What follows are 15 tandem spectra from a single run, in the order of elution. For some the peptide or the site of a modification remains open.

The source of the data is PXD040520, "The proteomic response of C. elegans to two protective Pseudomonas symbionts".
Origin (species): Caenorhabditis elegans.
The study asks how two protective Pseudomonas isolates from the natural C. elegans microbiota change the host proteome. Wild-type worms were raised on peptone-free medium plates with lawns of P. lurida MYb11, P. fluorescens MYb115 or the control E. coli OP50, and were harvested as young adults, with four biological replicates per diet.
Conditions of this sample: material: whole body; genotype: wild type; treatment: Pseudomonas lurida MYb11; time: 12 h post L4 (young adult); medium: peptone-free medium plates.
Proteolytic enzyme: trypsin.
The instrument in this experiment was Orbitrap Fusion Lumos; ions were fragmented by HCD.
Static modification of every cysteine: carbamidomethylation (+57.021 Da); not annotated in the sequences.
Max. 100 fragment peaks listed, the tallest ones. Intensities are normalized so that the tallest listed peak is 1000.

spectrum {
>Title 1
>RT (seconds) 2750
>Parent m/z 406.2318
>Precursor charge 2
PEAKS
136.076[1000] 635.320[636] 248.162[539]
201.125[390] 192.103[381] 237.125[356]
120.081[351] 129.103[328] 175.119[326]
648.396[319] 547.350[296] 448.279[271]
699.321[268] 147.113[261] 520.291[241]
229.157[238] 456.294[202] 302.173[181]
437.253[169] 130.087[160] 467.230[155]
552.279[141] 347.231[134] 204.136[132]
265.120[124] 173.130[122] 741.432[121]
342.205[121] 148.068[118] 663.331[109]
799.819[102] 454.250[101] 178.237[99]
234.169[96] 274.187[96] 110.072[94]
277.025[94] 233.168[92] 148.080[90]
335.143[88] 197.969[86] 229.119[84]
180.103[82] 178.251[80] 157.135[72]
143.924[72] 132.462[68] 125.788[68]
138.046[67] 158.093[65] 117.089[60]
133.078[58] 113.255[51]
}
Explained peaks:
147.113	y1
248.162	y2
347.231	y3
448.279	y4
547.350	y5
648.396	y6
265.120	b2
129.103	y1-H2O
130.087	y1-NH3
237.125	a2
302.173	TVT internal
136.076	Imm-Y
Best match: YTVTVTK 0.99
Protein: Cement protein (CELE_K01D12.8, Q21091)
Residues: 122-128
Protein's organism: Caenorhabditis elegans

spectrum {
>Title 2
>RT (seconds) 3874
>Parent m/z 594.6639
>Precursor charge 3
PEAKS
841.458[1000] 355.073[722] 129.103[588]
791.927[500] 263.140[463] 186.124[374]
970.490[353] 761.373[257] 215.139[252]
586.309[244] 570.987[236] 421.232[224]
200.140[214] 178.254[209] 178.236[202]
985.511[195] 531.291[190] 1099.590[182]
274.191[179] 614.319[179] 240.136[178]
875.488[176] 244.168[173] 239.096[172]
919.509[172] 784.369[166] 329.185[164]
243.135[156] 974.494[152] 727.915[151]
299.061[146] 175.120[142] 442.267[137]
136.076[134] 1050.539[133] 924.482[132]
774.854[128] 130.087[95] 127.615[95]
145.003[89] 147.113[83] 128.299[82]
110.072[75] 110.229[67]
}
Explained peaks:
175.120	y1
274.191	y2
531.291	y4
841.458	y7
421.232	y7²⁺
970.490	y8
614.319	y10²⁺
791.927	y13²⁺
570.987	y14³⁺
200.140	b2
329.185	b3
442.267	b4
Best match: AKEILEKEPNVQEVR 0.99
Protein: Serine/threonine-protein phosphatase 2A catalytic subunit (let-92, G5EGK8)
Residues: 44-58
Protein's organism: Caenorhabditis elegans

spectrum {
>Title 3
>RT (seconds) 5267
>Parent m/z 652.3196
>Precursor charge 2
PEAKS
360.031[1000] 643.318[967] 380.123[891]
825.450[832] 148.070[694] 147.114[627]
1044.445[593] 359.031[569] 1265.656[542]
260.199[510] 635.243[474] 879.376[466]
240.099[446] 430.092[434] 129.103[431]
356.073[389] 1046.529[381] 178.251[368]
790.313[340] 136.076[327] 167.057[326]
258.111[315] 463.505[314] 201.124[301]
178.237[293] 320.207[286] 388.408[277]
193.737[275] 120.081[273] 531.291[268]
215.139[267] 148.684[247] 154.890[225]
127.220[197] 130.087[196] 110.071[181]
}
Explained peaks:
147.114	y1
260.199	y2
1046.529	y8
258.111	b2
1044.445	b8
129.103	y1-H2O
130.087	y1-NH3
240.099	b2-H2O
635.243	b5-H2O
879.376	b7-H2O
643.318	prec-H2O²⁺
110.071	Imm-H
120.081	Imm-F
Best match: EQEHEPFFIK 0.90
Protein: Delta(5) fatty acid desaturase fat-4 (fat-4, G5EG11)
Residues: 5-14
Protein's organism: Caenorhabditis elegans

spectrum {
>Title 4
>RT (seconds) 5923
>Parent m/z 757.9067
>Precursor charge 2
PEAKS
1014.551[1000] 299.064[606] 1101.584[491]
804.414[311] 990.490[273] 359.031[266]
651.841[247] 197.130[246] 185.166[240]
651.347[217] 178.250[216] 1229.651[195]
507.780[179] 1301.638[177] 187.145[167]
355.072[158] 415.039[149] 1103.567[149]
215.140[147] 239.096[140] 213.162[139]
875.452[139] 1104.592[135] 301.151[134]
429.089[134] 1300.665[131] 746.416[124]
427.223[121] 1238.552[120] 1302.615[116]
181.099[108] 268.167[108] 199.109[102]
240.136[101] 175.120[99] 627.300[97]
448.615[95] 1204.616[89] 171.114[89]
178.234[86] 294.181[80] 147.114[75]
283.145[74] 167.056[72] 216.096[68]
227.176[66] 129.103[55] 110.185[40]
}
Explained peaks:
147.114	y1
804.414	y7
1014.551	y9
507.780	y9²⁺
1101.584	y10
1229.651	y12
215.140	b2
129.103	y1-H2O
197.130	b2-H2O
268.167	b3-H2O
187.145	a2
301.151	TAGA internal
627.300	PISDVD internal
Best match: LTAGASPISDVDLQK 0.90
Protein: Uncharacterized protein F07F6.4 (F07F6.4, Q09531)
Residues: 418-432
Protein's organism: Caenorhabditis elegans

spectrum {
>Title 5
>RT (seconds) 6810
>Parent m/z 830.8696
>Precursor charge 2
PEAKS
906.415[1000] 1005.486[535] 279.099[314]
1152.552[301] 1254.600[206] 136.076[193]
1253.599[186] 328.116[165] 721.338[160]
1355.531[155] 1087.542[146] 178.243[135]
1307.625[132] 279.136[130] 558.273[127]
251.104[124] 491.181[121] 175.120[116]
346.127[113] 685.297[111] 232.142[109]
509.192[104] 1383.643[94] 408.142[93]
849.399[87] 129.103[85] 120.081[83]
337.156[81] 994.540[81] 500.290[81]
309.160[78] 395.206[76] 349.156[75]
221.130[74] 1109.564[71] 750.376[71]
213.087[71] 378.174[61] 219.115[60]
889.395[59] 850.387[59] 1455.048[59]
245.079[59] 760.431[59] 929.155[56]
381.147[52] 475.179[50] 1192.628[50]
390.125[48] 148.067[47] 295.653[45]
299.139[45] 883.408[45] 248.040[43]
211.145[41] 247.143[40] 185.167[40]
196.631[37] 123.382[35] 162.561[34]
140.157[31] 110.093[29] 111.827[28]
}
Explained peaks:
175.120	y1
232.142	y2
395.206	y3
558.273	y4
721.338	y5
849.399	y6
906.415	y7
1005.486	y8
1152.552	y9
1253.599	y10
279.099	b2
408.142	b3
509.192	b4
889.395	y7-NH3
491.181	b4-H2O
251.104	a2
245.079	DE internal
328.116	DET-H2O internal
346.127	DET internal
120.081	Imm-F
136.076	Imm-Y
1254.600	y10 isotope
Best match: YDETFVGQYYYGR 0.99
Protein: Ground-like domain-containing protein (grd-6, A0A3P6MY87)
Residues: 460-472
Protein's organism: Caenorhabditis elegans

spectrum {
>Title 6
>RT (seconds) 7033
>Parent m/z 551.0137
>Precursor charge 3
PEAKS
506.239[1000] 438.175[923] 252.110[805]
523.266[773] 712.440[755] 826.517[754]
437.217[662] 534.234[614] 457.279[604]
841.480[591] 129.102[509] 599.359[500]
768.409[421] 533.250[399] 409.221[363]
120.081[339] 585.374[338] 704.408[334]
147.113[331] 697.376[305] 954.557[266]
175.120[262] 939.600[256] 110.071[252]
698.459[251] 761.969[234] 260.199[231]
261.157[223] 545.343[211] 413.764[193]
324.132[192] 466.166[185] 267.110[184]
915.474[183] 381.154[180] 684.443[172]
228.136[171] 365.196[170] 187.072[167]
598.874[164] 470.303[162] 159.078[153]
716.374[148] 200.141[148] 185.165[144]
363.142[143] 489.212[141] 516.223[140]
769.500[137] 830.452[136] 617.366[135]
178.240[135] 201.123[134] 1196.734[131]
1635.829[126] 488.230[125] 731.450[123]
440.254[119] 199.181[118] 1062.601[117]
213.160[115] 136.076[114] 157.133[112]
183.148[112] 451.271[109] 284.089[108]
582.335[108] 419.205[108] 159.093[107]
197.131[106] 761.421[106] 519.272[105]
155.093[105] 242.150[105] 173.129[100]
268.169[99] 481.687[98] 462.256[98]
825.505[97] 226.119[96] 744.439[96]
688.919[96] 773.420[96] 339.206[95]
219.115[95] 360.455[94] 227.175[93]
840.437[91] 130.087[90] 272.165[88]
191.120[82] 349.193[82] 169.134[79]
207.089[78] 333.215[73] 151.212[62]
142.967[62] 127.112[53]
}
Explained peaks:
147.113	y1
261.157	y2
457.279	y4
585.374	y5
698.459	y6
769.500	y7
826.517	y8
413.764	y8²⁺
939.600	y9
470.303	y9²⁺
1196.734	y12
598.874	y12²⁺
761.969	y15²⁺
599.359	b6
712.440	b7
129.102	y1-H2O
130.087	y1-NH3
440.254	y4-NH3
226.119	b2-NH3
339.206	b3-NH3
582.335	b6-NH3
684.443	a7
545.343	prec-NH3³⁺
242.150	LGA internal
Best match: KNLVSGILGAIKPVNK 0.99
Protein: Glutamate dehydrogenase (gdh-1, Q23621)
Residues: 77-92
Protein's organism: Caenorhabditis elegans

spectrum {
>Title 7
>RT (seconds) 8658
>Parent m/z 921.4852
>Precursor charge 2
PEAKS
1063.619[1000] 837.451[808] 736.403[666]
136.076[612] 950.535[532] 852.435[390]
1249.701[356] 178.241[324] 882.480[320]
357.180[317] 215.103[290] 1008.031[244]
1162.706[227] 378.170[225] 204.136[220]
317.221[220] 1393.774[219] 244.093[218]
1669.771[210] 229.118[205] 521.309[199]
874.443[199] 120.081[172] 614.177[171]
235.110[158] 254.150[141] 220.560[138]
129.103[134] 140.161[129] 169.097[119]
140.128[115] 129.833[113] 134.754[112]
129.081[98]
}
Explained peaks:
204.136	y2
317.221	y3
521.309	y5
736.403	y8
837.451	y9
950.535	y10
1063.619	y11
1393.774	y15
215.103	b2
378.170	b3
129.103	y1-H2O
874.443	b9-H2O
235.110	YA internal
120.081	Imm-F
136.076	Imm-Y
Best match: DVYAGSSVLLTGGTGFLGK 0.99
Protein: Fatty acyl-CoA reductase (fard-1, Q9TZL9)
Residues: 7-25
Protein's organism: Caenorhabditis elegans

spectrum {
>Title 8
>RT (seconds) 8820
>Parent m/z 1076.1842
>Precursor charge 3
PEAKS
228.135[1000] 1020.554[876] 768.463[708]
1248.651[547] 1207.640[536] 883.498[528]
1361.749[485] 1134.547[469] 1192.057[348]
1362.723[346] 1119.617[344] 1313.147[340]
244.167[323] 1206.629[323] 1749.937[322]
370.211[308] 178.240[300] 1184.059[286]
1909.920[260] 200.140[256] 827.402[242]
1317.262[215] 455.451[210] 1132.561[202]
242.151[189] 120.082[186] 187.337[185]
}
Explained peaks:
244.167	y2
768.463	y8
883.498	y9
1020.554	y10
1119.617	y11
1248.651	y12
1361.749	y13
1909.920	y17
1134.547	y20²⁺
1192.057	y21²⁺
228.135	b2
370.211	y4-H2O
242.151	y5-H2O²⁺
200.140	a2
120.082	Imm-F
Best match: INLDFGAIDTEQCCDIIEVHDGPLLGSPK 0.90
Protein: Cubilin (clec-41, P90732)
Residues: 473-501
Protein's organism: Caenorhabditis elegans

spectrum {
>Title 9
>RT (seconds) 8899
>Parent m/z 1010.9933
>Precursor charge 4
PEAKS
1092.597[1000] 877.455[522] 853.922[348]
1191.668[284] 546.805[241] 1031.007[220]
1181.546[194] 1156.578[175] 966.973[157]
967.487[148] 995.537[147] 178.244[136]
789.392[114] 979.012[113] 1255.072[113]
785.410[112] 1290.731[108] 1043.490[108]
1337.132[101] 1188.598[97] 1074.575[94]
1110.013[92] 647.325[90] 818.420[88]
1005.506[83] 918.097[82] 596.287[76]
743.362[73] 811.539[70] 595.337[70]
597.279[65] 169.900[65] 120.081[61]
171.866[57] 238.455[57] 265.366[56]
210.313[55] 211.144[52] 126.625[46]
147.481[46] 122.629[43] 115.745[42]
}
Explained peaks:
785.410	y7
995.537	y9
1092.597	y10
546.805	y10²⁺
1191.668	y11
1290.731	y12
596.287	b5
743.362	b6
1043.490	b10
1156.578	b11
647.325	b12²⁺
789.392	b15²⁺
853.922	b16²⁺
966.973	b18²⁺
1031.007	b19²⁺
1181.546	b21²⁺
1255.072	b22²⁺
1074.575	y10-H2O
211.144	PI internal
120.081	Imm-F
Best match: (ac)-ATFPHFGTAAIHVGQEPEQWDM(ox)NQVVPPISLSSTYK 0.90
Protein: Putative cystathionine gamma-lyase 2 (cth-2, P55216)
Residues: 2-37
Protein's organism: Caenorhabditis elegans

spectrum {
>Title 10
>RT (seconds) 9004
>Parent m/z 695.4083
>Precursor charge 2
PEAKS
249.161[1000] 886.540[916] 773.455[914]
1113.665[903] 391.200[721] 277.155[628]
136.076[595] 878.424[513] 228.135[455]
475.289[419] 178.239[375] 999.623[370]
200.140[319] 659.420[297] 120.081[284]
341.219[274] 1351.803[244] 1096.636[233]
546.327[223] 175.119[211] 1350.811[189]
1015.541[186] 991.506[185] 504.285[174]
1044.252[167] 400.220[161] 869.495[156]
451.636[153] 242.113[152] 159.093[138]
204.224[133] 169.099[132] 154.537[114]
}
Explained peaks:
475.289	y4
546.327	y5
773.455	y7
886.540	y8
999.623	y9
1113.665	y10
277.155	b2
391.200	b3
504.285	b4
1096.636	y10-NH3
249.161	a2
200.140	LN-CO internal
228.135	LN internal
341.219	LNL internal
400.220	LASQ internal
136.076	Imm-Y
Best match: YLNLLNLASQLK 0.99
Protein: K+/Cl-Cotransporter (kcc-1, S6FWN4)
Residues: 773-784
Protein's organism: Caenorhabditis elegans

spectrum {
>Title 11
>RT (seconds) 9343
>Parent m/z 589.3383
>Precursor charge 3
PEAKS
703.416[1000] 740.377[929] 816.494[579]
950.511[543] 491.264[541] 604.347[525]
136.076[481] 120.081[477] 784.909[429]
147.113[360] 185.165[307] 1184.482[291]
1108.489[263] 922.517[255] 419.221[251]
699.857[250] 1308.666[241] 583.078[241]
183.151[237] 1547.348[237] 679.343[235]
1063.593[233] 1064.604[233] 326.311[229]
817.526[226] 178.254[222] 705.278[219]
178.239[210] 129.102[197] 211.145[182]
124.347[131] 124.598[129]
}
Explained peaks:
147.113	y1
491.264	y4
604.347	y5
703.416	y6
816.494	y7
740.377	b7
419.221	b8²⁺
950.511	b9
1063.593	b10
129.102	y1-H2O
922.517	a9
183.151	PL-CO internal
211.145	PL internal
120.081	Imm-F
1064.604	b10 isotope
Best match: GFIHLGDPLIVITGWK 0.90
Protein: Pyruvate kinase (pyk-2, Q23539)
Residues: 485-500
Protein's organism: Caenorhabditis elegans

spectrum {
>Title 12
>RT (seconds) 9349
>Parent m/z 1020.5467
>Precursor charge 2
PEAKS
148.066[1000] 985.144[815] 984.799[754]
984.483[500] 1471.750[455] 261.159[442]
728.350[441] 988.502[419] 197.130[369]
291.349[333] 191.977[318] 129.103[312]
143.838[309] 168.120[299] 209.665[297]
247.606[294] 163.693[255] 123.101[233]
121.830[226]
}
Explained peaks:
261.159	y2
988.502	y9
1471.750	y14
Best match: GGLVEIEAVAIAGEIEEVKN 0.60

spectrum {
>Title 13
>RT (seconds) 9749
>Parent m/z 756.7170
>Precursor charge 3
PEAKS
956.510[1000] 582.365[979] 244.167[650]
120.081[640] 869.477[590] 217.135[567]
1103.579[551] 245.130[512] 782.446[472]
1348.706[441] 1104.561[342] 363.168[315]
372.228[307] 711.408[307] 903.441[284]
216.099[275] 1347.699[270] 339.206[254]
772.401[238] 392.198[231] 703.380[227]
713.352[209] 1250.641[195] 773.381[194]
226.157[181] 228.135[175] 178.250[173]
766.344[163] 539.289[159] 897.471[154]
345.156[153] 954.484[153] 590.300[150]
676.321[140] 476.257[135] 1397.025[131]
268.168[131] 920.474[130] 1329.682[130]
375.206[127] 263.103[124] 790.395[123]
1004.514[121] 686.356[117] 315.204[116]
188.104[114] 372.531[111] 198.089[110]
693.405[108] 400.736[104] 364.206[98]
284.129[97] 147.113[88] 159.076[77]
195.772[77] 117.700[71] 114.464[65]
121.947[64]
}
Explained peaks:
147.113	y1
244.167	y2
315.204	y3
372.228	y4
582.365	y6
711.408	y7
782.446	y8
869.477	y9
956.510	y10
1103.579	y11
1250.641	y12
1347.699	y13
216.099	b2
363.168	b3
476.257	b4
590.300	b5
703.380	b6
226.157	y2-H2O
1329.682	y13-H2O
198.089	b2-H2O
345.156	b3-H2O
686.356	b6-NH3
772.401	b7-H2O
773.381	b7-NH3
903.441	b8-H2O
188.104	a2
159.076	SA internal
217.135	PF-CO internal
228.135	LN internal
245.130	PF internal
268.168	PIG internal
339.206	PIGA internal
375.206	FLN internal
392.198	PFF internal
120.081	Imm-F
1348.706	y13 isotope
Best match: NTFLNLSMPFFSSAEPIGAPK 0.99
Protein: E1 ubiquitin-activating enzyme (uba-1, Q27481)
Residues: 985-1005
Protein's organism: Caenorhabditis elegans

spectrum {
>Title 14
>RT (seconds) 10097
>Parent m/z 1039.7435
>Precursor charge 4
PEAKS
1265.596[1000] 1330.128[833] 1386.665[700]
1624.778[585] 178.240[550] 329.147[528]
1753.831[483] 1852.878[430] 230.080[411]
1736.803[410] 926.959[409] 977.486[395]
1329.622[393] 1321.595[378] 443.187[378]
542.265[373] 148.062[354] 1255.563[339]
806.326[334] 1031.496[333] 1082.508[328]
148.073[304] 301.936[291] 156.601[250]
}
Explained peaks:
1624.778	y13
1753.831	y14
1852.878	y15
926.959	y15²⁺
1329.622	y22²⁺
230.080	b2
329.147	b3
443.187	b4
542.265	b5
1736.803	y14-NH3
1031.496	y17-H2O²⁺
1082.508	b11-H2O
1255.563	b13-NH3
1330.128	y22²⁺ isotope
Best match: NDVNVSSVVDADGLIEGNYDQVVESFDDMELKEELLR 0.60

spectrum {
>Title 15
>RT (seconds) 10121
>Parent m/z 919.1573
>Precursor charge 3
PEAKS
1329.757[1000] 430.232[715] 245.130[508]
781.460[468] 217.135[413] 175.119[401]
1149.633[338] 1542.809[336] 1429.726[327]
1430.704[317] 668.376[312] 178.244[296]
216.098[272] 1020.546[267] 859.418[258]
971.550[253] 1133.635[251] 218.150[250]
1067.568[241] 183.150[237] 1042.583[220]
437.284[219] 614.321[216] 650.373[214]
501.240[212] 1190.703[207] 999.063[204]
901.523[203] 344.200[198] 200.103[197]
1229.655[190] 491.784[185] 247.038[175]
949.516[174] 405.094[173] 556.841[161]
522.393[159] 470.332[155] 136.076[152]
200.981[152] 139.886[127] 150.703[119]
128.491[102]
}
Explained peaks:
175.119	y1
971.550	y9
1042.583	y10
1429.726	y14
1542.809	y15
Best match: AAQM(ox)AGLTVLQLINDGTAAALSHGIFR 0.60